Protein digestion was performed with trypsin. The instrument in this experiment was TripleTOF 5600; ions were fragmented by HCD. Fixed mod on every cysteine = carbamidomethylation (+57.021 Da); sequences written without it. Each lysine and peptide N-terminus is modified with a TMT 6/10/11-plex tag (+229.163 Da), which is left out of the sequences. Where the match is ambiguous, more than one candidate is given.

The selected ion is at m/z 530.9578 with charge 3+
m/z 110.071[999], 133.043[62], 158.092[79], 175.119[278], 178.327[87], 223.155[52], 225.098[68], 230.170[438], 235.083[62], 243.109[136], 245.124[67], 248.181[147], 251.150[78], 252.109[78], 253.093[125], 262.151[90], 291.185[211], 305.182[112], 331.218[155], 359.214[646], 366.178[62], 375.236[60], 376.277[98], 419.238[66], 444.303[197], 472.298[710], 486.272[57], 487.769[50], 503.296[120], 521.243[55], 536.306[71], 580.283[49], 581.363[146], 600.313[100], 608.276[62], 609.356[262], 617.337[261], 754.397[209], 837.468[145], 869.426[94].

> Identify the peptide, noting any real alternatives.
ELHLDHNQISR
Posterior probability: 0.99

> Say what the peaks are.
110.071: H immonium | 472.298: b2 | 359.214: b1 | 230.170: tag ion | 175.119: y1 | 609.356: b3 | 617.337: y5 | 754.397: y6 | 444.303: a2 | 331.218: a1 | 581.363: a3 | 837.468: b5 | 243.109: internal NQ | 253.093: internal DH | 503.296: y4 | 305.182: b3²⁺ | 600.313: y5-NH3 | 869.426: y7 | 262.151: y2 | 158.092: y1-NH3 | 251.150: internal LH | 252.109: internal HN | 225.098: internal DH-CO | 245.124: y2-NH3 | 419.238: b5²⁺ | 366.178: internal HLD | 375.236: y3 | 486.272: y4-NH3 | 223.155: internal LH-CO | 487.769: b6²⁺